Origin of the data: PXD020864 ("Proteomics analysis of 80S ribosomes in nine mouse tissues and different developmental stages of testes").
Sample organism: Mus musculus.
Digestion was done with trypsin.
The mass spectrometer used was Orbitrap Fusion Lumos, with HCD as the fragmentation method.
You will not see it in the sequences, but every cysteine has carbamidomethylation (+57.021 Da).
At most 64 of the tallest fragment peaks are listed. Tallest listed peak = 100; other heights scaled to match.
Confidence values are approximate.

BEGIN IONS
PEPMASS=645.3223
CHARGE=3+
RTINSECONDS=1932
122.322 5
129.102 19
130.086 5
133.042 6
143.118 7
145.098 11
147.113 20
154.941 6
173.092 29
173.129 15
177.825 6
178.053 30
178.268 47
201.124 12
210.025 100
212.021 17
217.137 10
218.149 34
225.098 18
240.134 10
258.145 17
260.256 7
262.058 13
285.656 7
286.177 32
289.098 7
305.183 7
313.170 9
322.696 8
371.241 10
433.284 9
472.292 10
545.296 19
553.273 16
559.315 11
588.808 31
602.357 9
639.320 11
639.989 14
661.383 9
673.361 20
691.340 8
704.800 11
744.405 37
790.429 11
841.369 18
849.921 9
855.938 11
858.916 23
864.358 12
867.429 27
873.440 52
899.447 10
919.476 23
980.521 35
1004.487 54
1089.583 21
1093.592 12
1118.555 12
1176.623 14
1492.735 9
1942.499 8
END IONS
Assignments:
mz,ion
147.11,y1 +K
218.15,y2 +A
867.43,y7
980.52,y8 +I
1093.59,y9 +I
691.34,y11^2 +CQ
225.10,b2 +HS
553.27,b6
841.37,b8 +CQ
858.92,b15^2
129.10,y1-H2O
130.09,y1-NH3
201.12,y2-NH3
1492.74,y13-NH3
849.92,b15-H2O^2
639.32,precursor-H2O^3
289.10,int. AGC
133.04,immonium C(cam)
Interpretation: HSSLAGCQIINYRTDAK
Conf.: 90%
Could also be: none
PTMs: only the fixed ones; Error: -1.3 ppm; Intensity explained: 26%; Backbone bonds with an ion: 7 of 16; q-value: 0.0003; Stretches of unproven order: H1-S2, S3-G6, C7-Q8, N11-D15